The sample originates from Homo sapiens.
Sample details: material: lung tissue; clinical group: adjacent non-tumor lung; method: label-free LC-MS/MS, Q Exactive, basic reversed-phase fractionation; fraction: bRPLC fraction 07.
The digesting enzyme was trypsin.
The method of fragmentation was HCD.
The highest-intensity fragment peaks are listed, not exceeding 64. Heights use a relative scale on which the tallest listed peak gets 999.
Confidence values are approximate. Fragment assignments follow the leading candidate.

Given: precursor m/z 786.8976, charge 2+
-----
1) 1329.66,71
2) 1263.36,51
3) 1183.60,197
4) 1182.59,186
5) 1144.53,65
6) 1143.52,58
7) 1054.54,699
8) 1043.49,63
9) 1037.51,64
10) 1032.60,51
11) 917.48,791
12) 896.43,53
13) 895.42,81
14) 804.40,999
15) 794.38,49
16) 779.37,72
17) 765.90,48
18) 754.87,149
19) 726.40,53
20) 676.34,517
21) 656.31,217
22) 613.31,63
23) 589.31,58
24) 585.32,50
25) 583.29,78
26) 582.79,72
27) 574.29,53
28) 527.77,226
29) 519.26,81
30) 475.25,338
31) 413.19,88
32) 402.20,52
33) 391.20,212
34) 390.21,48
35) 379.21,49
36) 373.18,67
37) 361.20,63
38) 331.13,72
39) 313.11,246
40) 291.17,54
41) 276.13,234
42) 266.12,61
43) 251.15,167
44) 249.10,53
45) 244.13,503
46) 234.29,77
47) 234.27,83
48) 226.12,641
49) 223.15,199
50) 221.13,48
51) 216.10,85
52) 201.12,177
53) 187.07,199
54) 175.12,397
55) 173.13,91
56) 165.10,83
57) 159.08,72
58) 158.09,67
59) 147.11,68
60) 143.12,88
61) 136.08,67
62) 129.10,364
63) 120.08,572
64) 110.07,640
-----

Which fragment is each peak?
y1 +R (175.12) | y3 +SQ (390.21) | y5 +AQ (589.31) | y6 +S (676.34) | y7 +Q (804.40) | y8 +I (917.48) | y9 +H (1054.54) | y9 2+ (527.77) | y10 +Q (1182.59) | y11 +F (1329.66) | b2 +(carb)-SI (244.13) | b3 +F (391.20) | b4 +Q (519.26) | b5 +H (656.31) | b10 (1183.60) | y1-NH3 (158.09) | y10-H2O 2+ (582.79) | b2-H2O (226.12) | b3-H2O (373.18) | b9-H2O (1037.51) | b10-H2O 2+ (583.29) | int. SA (159.08) | int. QS (216.10) | int. HI-CO (223.15) | int. HI (251.15) | int. QH (266.12) | int. FQ (276.13) | int. QHI (379.21) | int. FQH (413.19) | imm(H) (110.07) | imm(F) (120.08)

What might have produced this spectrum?
(carb)-SIFQHIQSAQSQR
Assignment confidence: 99%

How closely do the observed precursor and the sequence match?
Against the calculated m/z of 786.8975, the error is +0.1 ppm.